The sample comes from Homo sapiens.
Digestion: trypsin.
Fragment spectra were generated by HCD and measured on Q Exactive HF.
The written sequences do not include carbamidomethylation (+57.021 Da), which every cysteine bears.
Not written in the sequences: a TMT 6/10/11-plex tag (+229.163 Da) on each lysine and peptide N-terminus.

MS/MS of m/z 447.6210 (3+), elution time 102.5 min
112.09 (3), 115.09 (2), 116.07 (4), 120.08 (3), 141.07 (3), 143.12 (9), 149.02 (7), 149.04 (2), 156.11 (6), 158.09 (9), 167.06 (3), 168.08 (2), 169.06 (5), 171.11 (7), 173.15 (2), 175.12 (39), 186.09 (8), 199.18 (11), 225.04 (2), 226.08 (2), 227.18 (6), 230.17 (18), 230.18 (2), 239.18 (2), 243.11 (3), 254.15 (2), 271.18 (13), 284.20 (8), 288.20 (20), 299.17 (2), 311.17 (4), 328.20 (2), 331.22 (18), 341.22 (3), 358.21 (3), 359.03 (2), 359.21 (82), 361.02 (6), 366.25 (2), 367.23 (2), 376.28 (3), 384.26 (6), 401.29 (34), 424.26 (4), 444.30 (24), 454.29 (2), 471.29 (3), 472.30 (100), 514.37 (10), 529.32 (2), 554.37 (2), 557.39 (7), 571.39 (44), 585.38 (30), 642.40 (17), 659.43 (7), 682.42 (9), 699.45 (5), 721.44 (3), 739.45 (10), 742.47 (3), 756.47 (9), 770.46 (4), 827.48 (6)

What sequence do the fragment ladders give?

Since the precursor at m/z 447.6210 has charge 3+, its neutral mass is 1339.841 Da.

y-ion ladder, read starting at the C-terminus, from H2O plus a proton (19.018):
y1 175.12: +156.10 = R
y2 288.20: +113.08 = L/I
y3 401.29: +113.09 = L/I
y4 514.37: +113.08 = L/I
y5 571.39: +57.02 = G
y6 699.45: +128.06 = Q
y7 756.47: +57.02 = G
From the final y ion to the whole peptide (MH+): 584.38 = a stretch of undetermined residues

b series from the N-terminal end, starting value H+ (1.007):
b1 359.21: +358.20 = E with the terminal +229.16
b2 472.30: +113.09 = L/I
b3 585.38: +113.08 = L/I
b4 642.40: +57.02 = G
b5 770.46: +128.06 = Q
b6 827.48: +57.02 = G

Sequence matched: ELLGQGLLLR (theoretical mass 1339.839 Da). These steps cannot tell L from I.

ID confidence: firm, 99%
Matched peaks: {"R-NH3 immonium": 112.09, "int(LG-CO)": 143.12, "y1-NH3": 158.09, "int(LG)": 171.11, "y1": 175.12, "int(GQ)": 186.09, "int(LL-CO)": 199.18, "int(LL)": 227.18, "intact tag": 230.17, "int(GQG)": 243.11, "y2-NH3": 271.18, "int(LLG)": 284.20, "y2": 288.20, "int(LGQ)": 299.17, "a1": 331.22, "b1": 359.21, "y3-NH3": 384.26, "y3": 401.29, "a2": 444.30, "b2-H2O": 454.29, "b2": 472.30, "y4": 514.37, "y5-NH3": 554.37, "a3": 557.39, "y5": 571.39, "b3": 585.38, "b4": 642.40, "y6-NH3": 682.42, "y6": 699.45, "y7-NH3": 739.45, "a5": 742.47, "y7": 756.47, "b5": 770.46, "b6": 827.48}